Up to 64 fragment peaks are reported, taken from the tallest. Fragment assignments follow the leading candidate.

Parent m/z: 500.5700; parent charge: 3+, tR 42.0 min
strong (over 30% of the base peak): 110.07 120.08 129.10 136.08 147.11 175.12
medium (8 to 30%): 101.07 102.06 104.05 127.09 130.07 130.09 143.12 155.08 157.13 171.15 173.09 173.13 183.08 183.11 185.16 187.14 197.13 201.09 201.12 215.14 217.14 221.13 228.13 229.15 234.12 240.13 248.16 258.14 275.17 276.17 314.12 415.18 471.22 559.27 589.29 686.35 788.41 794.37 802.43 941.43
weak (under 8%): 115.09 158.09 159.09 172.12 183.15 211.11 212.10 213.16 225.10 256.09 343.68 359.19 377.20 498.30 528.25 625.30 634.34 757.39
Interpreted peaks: 147.11 is y(1) | 248.16 is y(2) | 377.20 is y(3) | 634.34 is y(5) | 794.37 is y(6) | 941.43 is y(7) | 471.22 is y(7) 2+ | 528.25 is y(8) 2+ | 201.09 is b(2) | 129.10 is y(1)-H2O | 130.09 is y(1)-NH3 | 359.19 is y(3)-H2O | 183.08 is b(2)-H2O | 314.12 is b(3)-H2O | 102.06 is a(1) | 173.09 is a(2) | 104.05 is immonium M | 120.08 is immonium F
Match: EAMLNFC(+57.02)EKETK
Confidence: good, 90%
Elemental formula: C63H102N16O22S2
Calculated mass: 1498.6796 Da
Matched intensity: 43%
Cleavages seen: 8 of 11
Protein's organism: Homo sapiens
Observed mass: 1498.688 Da

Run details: Material from Homo sapiens was analysed. Proteolytic enzyme: trypsin. Which fragmentation method? HCD.